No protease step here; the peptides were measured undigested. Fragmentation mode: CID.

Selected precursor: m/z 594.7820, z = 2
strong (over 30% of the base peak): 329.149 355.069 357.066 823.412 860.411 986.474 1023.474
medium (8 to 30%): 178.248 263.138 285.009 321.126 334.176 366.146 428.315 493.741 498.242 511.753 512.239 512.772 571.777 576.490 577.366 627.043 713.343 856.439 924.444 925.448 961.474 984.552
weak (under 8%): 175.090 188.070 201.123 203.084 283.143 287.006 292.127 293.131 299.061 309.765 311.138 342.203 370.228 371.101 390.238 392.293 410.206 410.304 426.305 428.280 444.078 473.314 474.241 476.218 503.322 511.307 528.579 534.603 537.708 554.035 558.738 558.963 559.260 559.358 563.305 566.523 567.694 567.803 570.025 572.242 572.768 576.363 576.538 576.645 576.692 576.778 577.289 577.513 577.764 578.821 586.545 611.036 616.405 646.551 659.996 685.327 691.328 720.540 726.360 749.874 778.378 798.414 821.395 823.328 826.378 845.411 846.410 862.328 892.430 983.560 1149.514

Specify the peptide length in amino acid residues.
9 amino acid residues.

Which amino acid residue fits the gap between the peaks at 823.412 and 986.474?
The distance between the peaks is 163.062, which fits the residue mass of tyrosine (Y), 163.063.

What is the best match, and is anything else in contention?
AMYPHIFYF
P(correct): 99%

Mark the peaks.
329.15  y2 +YF
476.22  y3 +F
726.36  y5 +HI
823.41  y6 +P
986.47  y7 +Y
493.74  y7 2+
559.26  y8 2+ +M
203.08  b2 +AM
366.15  b3 +Y
713.34  b6 +PHI
860.41  b7 +F
1023.47  b8 +Y
512.24  b8 2+
311.14  y2-H2O
175.09  a2

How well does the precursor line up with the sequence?
The expected m/z is 594.7810, making the error +1.7 ppm.

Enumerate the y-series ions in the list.
y2, y3, y5, y6, y7 and y8.

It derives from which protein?
DNA dC->dU-editing enzyme APOBEC-3D (APOBEC3D, Q96AK3), residues 207 to 215; it is shared, with other genes numbering 1.

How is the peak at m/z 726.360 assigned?
m/z 726.360, ion y5, the last 5 residues (HIFYF), charge 1+.